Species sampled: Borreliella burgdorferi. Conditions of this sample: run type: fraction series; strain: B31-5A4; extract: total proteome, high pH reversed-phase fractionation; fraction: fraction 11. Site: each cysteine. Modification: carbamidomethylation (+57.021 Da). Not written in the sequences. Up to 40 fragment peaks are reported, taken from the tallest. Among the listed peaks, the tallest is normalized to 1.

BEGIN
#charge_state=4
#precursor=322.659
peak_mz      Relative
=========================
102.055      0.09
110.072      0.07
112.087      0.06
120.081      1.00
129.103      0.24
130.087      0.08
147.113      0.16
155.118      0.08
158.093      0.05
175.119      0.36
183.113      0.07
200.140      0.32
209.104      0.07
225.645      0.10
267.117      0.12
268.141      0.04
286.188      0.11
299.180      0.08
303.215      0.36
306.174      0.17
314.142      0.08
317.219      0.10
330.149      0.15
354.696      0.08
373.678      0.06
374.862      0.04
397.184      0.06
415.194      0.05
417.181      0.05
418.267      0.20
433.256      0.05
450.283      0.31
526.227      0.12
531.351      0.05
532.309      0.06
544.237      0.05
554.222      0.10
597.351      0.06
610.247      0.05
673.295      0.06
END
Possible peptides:
1) M[Oxidation]EREEFFKR: confident
Formula: C56H86N16O17S; Explained intensity: 53%; Backbone bonds with an ion: 4 of 8; Observed mass: 1286.607 Da
Matched peaks: 175.119: y1+, 303.215: y2+, 450.283: y3+, 225.645: y3++, 597.351: y4+, 299.180: y4++, 158.093: y1-NH3+, 286.188: y2-NH3+, 433.256: y3-NH3+, 354.696: y5-H2O++, 397.184: internal-ERE-H2O, 415.194: internal-ERE, 544.237: internal-EREE, 102.055: Imm-E, 112.087: Imm-R-NH3, 120.081: Imm-F